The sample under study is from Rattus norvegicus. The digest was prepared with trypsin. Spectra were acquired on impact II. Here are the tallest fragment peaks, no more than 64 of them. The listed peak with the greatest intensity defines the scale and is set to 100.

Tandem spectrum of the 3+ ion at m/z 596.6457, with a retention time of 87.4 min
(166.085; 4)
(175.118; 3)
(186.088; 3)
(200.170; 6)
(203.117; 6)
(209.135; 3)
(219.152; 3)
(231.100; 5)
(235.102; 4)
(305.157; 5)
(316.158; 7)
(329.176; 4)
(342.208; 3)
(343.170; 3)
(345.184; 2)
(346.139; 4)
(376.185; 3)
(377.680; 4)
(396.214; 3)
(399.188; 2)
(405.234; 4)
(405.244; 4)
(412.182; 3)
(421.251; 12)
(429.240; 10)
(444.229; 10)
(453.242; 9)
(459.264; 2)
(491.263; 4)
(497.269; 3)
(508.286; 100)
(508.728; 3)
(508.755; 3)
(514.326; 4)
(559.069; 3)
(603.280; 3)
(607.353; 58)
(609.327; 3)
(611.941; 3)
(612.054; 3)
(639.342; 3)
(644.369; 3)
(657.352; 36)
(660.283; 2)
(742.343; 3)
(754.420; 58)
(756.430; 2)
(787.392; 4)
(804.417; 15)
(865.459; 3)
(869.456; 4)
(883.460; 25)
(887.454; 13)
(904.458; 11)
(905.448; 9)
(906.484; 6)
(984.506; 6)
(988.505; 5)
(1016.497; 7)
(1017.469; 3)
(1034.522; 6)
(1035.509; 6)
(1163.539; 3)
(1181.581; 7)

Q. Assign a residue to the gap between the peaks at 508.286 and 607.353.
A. With a residue mass of 99.068, valine (V) matches the gap of 99.067.

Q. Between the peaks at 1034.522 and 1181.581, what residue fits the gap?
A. The peaks are 147.059 apart, matching phenylalanine (F) with residue mass 147.068.

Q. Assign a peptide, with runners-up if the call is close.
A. KVNSLDFTEFVSVFR - 0.99

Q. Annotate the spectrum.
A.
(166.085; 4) n/a
(175.118; 3) y1
(186.088; 3) n/a
(200.170; 6) n/a
(203.117; 6) n/a
(209.135; 3) n/a
(219.152; 3) n/a
(231.100; 5) n/a
(235.102; 4) n/a
(305.157; 5) y2-NH3
(316.158; 7) n/a
(329.176; 4) b6++
(342.208; 3) b3
(343.170; 3) n/a
(345.184; 2) n/a
(346.139; 4) n/a
(376.185; 3) LDF internal
(377.680; 4) n/a
(396.214; 3) n/a
(399.188; 2) n/a
(405.234; 4) n/a
(405.244; 4) n/a
(412.182; 3) n/a
(421.251; 12) y3
(429.240; 10) b4
(444.229; 10) b8-H2O++
(453.242; 9) b8++
(459.264; 2) n/a
(491.263; 4) y4-NH3
(497.269; 3) n/a
(508.286; 100) y4
(508.728; 3) n/a
(508.755; 3) b9-H2O++
(514.326; 4) n/a
(559.069; 3) n/a
(603.280; 3) n/a
(607.353; 58) y5
(609.327; 3) n/a
(611.941; 3) n/a
(612.054; 3) n/a
(639.342; 3) b6-H2O
(644.369; 3) n/a
(657.352; 36) b6
(660.283; 2) n/a
(742.343; 3) n/a
(754.420; 58) y6
(756.430; 2) n/a
(787.392; 4) b7-NH3
(804.417; 15) b7
(865.459; 3) y7-H2O
(869.456; 4) n/a
(883.460; 25) y7
(887.454; 13) b8-H2O
(904.458; 11) n/a
(905.448; 9) n/a
(906.484; 6) n/a
(984.506; 6) y8
(988.505; 5) n/a
(1016.497; 7) b9-H2O
(1017.469; 3) b9-NH3
(1034.522; 6) b9
(1035.509; 6) n/a
(1163.539; 3) n/a
(1181.581; 7) b10

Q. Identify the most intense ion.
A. m/z 508.286 = y4; the last 4 residues (SVFR), charge 1+.

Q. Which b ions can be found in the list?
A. b3, b4, b6, b7, b8, b9 and b10.